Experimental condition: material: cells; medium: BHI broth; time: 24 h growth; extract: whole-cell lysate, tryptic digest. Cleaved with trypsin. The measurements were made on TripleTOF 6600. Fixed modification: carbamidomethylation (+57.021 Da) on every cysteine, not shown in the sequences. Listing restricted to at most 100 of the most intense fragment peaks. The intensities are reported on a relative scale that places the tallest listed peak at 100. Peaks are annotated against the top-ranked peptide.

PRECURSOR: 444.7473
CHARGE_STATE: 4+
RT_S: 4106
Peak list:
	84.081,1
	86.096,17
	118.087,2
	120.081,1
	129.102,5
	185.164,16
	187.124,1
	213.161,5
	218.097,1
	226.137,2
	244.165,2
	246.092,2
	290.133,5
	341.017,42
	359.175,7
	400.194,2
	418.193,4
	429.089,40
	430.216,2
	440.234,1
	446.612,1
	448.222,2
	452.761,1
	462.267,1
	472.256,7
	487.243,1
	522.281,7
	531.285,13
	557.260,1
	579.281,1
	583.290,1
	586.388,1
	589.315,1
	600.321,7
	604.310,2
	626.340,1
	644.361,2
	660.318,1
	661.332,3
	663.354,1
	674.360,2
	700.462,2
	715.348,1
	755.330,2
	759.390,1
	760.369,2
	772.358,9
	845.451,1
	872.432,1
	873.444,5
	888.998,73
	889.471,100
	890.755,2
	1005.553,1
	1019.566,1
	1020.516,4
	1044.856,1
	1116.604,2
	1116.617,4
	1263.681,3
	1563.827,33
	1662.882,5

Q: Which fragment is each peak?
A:
m/z 84.081: imm. K-NH3
m/z 86.096: imm. L/I
m/z 120.081: imm. F
m/z 129.102: y1-H2O
m/z 185.164: a2
m/z 213.161: b2
m/z 244.165: y2
m/z 452.761: y7²⁺
m/z 1019.566: y8
m/z 1116.604: y9
m/z 1263.681: y10
m/z 1563.827: y13
m/z 1662.882: y14

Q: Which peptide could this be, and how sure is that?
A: LVDGKFPDYERVLPK 0.99

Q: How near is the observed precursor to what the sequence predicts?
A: The calculated m/z is 444.7477, so the error is -0.9 ppm.

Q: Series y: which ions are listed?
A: y2, y7, y8, y9, y10, y13 and y14.

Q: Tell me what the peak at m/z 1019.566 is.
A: Peak at m/z 1019.566, assigned y8: the last 8 residues (DYERVLPK), charge 1+.

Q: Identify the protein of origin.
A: Beta sliding clamp (BFW87_11360, A0A1T2YYJ8), residues 238 to 252 (not unique: other genes encoding it, 9).